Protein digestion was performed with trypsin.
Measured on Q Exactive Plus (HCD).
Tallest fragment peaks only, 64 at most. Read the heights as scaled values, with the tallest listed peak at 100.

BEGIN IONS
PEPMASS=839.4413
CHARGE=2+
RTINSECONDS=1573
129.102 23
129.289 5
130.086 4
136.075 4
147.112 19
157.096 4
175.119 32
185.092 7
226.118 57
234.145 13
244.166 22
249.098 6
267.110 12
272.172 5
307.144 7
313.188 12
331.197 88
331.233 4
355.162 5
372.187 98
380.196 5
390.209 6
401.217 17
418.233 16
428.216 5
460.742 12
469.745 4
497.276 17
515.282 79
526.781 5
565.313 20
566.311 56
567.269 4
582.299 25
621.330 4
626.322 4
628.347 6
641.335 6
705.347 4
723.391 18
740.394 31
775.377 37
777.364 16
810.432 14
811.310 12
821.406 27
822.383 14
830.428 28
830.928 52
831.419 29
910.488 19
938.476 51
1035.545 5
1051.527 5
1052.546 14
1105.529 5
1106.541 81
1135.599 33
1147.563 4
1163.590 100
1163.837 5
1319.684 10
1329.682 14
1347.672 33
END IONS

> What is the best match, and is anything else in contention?
RGAHTTVSQPQPSPSK, probability 99%

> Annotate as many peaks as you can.
129.102 y1-H2O, 130.086 y1-NH3, 147.112 y1, 157.096 internal-PS-CO, 185.092 internal-PS, 226.118 internal-QP, 234.145 y2, 313.188 y3-H2O, 331.197 y3, 418.233 y4, 460.742 b9-H2O 2+, 469.745 b9 2+, 497.276 y5-H2O, 515.282 y5, 582.299 b11 2+, 626.322 y6-NH3, 723.391 b7, 740.394 y7, 810.432 b8, 830.428 p-H2O 2+, 830.928 p-NH3 2+, 910.488 a9, 938.476 b9, 1035.545 b10, 1135.599 a11, 1163.590 b11, 1319.684 a13, 1329.682 b13-H2O, 1347.672 b13

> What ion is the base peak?
The peak at m/z 1163.590 is b11: the first 11 residues (RGAHTTVSQPQ), charge 1+.

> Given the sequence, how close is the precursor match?
theoretical_mz=839.4370; error=+5.1 ppm.

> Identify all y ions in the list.
y1, y2, y3, y4, y5 and y7.